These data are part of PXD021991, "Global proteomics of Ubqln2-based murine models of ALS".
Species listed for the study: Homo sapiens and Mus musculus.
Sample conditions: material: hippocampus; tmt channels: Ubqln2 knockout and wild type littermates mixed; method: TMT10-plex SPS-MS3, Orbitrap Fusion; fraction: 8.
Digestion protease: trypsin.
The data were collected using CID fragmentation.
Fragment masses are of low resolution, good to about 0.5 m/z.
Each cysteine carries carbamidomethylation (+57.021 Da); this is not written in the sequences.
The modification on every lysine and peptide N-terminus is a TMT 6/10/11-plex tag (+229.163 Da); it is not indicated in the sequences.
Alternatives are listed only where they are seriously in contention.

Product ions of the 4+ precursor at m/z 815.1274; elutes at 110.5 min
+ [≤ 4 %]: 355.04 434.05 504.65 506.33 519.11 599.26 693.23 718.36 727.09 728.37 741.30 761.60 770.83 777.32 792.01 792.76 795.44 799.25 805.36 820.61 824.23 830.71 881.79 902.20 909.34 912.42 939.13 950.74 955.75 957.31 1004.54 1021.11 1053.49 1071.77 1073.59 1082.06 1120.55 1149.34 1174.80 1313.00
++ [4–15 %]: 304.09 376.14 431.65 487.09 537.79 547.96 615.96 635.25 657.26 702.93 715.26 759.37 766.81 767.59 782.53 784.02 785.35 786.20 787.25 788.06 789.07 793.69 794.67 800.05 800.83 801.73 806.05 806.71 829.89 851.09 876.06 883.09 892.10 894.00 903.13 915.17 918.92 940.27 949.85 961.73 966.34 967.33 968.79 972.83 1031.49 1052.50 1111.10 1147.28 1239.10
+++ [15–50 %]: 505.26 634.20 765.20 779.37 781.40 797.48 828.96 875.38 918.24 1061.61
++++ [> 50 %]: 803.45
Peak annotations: 376.14 y_1, 505.26 y_2, 506.33 y_2 13C, 634.20 y_3, 635.25 y_3 13C, 657.26 b_4, 779.37 b_11++, 781.40 y_4, 782.53 y_4 13C, 801.73 y_10++, 803.45 b_5-NH3, 828.96 b_12++, 909.34 y_5, 967.33 b_6, 1111.10 b_16++
Putative peptide: TTPQYM(+15.99)EGM(+15.99)EQVFEQCQQFEEK
Chance of being right: 99%
Could also be: nothing close
Mods: oxidation on M6 and oxidation on M9
Elemental formula: C134[13C]8H215N31[15N]2O48S3
Precursor error: +1.1 ppm
Share of listed intensity explained: 35%
Bonds covered: 10 of 21
Organism: Mus musculus
Precursor neutral mass: 3256.480 Da
Order taken from the database: T1-Q4, Y5-M6, E7-Q11, F13-C16